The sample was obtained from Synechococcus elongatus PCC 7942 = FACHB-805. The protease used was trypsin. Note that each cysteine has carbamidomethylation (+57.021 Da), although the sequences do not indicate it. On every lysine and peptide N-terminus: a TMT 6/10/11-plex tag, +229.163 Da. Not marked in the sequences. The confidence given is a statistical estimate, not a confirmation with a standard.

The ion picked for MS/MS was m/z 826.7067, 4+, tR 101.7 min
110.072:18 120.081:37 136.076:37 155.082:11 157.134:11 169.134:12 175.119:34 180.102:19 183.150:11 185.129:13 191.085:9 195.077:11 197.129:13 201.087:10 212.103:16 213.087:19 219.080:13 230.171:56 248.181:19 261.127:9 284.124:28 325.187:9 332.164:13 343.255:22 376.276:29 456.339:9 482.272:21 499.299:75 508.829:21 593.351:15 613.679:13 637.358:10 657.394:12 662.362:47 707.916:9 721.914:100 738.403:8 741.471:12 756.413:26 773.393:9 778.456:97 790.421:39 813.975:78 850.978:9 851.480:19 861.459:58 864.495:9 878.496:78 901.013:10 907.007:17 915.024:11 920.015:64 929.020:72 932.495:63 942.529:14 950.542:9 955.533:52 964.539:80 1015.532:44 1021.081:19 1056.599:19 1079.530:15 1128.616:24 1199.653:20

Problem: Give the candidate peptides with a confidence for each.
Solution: LIGIDRPFTAEIAETAIALM(ox)AAQYPNLR
Posterior probability: 0.99

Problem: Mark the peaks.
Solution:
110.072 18 unassigned
120.081 37 Imm-F
136.076 37 Imm-Y
155.082 11 unassigned
157.134 11 internal IA-CO
169.134 12 unassigned
175.119 34 y1
180.102 19 unassigned
183.150 11 unassigned
185.129 13 internal IA
191.085 9 internal M(ox)A-CO
195.077 11 unassigned
197.129 13 unassigned
201.087 10 internal AE
212.103 16 internal PN
213.087 19 unassigned
219.080 13 internal M(ox)A
230.171 56 intact tag
248.181 19 unassigned
261.127 9 internal LM(ox)
284.124 28 unassigned
325.187 9 internal PNL
332.164 13 internal ALM(ox)
343.255 22 b1
376.276 29 unassigned
456.339 9 b2
482.272 21 y4-NH3
499.299 75 y4
508.829 21 unassigned
593.351 15 unassigned
613.679 13 unassigned
637.358 10 unassigned
657.394 12 b10 2+
662.362 47 y5
707.916 9 unassigned
721.914 100 b11 2+
738.403 8 unassigned
741.471 12 b5
756.413 26 unassigned
773.393 9 y6-NH3
778.456 97 b12 2+
790.421 39 y6
813.975 78 b13 2+
850.978 9 unassigned
851.480 19 unassigned
861.459 58 y7
864.495 9 unassigned
878.496 78 b14 2+
901.013 10 unassigned
907.007 17 unassigned
915.024 11 unassigned
920.015 64 b15-H2O 2+
929.020 72 b15 2+
932.495 63 y8
942.529 14 unassigned
950.542 9 unassigned
955.533 52 b16-H2O 2+
964.539 80 b16 2+
1015.532 44 y9-CH4SO
1021.081 19 b17 2+
1056.599 19 b18 2+
1079.530 15 y9
1128.616 24 y10-CH4SO
1199.653 20 y11-CH4SO